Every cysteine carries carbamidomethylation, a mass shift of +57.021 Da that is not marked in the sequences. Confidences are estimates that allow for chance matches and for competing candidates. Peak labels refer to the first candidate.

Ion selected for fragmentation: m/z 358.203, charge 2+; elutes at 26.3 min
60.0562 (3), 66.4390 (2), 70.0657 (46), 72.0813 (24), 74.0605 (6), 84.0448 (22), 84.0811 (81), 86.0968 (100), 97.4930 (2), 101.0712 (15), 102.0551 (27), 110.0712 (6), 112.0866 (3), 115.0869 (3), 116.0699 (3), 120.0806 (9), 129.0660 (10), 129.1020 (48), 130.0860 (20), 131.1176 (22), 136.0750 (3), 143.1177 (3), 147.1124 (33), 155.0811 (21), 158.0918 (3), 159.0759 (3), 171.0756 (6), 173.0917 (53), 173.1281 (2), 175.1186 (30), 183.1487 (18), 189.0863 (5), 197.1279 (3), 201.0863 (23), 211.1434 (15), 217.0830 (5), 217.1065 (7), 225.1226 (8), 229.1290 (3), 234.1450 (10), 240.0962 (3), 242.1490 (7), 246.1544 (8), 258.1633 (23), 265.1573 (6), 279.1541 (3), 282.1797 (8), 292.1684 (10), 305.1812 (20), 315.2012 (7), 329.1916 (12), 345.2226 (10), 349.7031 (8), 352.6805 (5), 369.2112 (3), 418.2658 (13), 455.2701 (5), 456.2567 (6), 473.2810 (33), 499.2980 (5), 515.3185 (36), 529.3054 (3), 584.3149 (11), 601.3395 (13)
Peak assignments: 147.1124 = y(1), 234.1450 = y(2), 305.1812 = y(3), 418.2658 = y(4), 515.3185 = y(5), 258.1633 = y(5)++, 201.0863 = b(2), 129.1020 = y(1)-H2O, 130.0860 = y(1)-NH3, 173.0917 = a(2), 282.1797 = int. PLA, 369.2112 = int. PLAS, 70.0657 = immonium P, 84.0448 = immonium E-H2O, 84.0811 = immonium K-NH3, 86.0968 = immonium L/I, 102.0551 = immonium E
Sequences that fit:
#1 AEPLASK | firm, 98%
Elemental formula: C31H54N8O11
Calculated mass: 714.3912 Da
Explained intensity: 59%
Protein match: Receptor expression-enhancing protein (REEP2, A0A5F8ANZ4)
Observed mass: 714.391 Da

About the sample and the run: The study's record names Macaca mulatta and Rattus norvegicus. Sample details: material: dorsolateral prefrontal cortex; time: 19.5 years of age; age group: aged, low tau phosphorylation; extract: heat-stable fraction, total lysate (unenriched). Peptides were generated by digestion with trypsin. Instrument of acquisition: Q Exactive.